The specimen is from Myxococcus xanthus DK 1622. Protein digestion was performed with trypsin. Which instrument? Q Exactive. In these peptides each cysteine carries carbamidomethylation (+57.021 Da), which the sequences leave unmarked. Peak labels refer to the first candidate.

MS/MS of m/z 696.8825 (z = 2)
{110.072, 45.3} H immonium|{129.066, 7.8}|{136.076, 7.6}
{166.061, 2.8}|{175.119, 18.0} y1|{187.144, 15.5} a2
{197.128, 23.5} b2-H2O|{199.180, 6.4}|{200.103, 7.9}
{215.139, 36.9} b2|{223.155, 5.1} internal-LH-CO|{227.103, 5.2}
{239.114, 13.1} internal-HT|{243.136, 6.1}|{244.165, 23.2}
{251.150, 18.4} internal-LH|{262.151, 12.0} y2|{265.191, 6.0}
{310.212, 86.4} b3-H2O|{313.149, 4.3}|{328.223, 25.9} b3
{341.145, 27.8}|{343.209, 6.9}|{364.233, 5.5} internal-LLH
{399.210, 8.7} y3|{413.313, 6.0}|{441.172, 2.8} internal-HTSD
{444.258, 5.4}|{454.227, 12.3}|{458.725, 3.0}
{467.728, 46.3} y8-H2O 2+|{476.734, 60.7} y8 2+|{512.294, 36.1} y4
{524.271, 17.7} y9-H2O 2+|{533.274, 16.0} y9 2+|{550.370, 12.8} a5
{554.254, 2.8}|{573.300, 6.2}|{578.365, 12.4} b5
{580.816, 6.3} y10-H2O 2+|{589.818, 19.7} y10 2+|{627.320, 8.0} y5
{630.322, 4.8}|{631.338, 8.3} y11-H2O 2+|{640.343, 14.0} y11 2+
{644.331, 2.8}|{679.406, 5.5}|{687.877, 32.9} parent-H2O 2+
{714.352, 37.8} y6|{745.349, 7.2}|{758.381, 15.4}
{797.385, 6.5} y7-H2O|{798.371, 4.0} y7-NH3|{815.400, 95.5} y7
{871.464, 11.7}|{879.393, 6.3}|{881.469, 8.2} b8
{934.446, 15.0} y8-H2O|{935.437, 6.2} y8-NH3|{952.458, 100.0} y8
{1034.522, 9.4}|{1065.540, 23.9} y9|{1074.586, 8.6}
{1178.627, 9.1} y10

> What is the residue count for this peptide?
The peptide has 12 residues.

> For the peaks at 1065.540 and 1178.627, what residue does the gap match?
The gap amounts to 113.087; the matching residue is leucine or isoleucine (L/I) at residue mass 113.084.

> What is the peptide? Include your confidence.
* LTLLHTSDIHSR (very high, 99%)